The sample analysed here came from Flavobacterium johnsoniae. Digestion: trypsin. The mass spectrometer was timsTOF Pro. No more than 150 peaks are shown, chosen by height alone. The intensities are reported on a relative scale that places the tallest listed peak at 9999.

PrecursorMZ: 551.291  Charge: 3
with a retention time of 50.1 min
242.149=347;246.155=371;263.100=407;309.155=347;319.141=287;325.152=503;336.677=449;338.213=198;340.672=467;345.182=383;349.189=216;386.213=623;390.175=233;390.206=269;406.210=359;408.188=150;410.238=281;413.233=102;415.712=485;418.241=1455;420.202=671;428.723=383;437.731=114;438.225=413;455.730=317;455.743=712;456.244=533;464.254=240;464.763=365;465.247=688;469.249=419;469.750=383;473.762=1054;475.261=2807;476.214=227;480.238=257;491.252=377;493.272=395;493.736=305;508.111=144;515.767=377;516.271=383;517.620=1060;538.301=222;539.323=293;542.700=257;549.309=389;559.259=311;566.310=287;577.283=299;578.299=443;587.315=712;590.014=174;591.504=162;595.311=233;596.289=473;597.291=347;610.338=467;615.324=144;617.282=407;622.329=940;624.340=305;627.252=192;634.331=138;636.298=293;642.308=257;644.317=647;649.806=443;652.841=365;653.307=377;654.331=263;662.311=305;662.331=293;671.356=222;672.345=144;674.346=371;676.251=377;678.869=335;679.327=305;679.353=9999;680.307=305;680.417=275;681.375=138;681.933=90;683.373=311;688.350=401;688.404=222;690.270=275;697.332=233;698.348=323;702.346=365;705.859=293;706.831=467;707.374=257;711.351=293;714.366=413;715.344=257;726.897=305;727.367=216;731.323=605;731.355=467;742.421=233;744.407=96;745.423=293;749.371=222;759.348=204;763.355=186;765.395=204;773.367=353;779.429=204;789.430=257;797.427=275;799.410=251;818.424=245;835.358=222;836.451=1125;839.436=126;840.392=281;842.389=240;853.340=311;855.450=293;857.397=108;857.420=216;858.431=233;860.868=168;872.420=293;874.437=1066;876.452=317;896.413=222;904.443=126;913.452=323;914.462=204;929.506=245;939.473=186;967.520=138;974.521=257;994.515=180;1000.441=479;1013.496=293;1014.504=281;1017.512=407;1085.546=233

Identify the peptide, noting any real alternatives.
QLKDFGQGVGFGTAAR
Certainty: high

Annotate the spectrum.
b2 at 242.149; y2 at 246.155; b6^2 at 345.182; int. FGQG at 390.175; y4 at 418.241; y5 at 475.261; b10^2 at 515.767; b10^2 iso1 at 516.271; y6 at 622.329; b6-18 at 671.356; y7 at 679.353; y14^2 at 705.859; b7-18 at 799.410; b8-17 at 857.420; b8-17 iso1 at 858.431; b8 at 874.437; b10-17 at 1013.496; b10-17 iso1 at 1014.504

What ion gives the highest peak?
The identity of the m/z 679.353 peak is y7: the last 7 residues (GFGTAAR), charge 1+.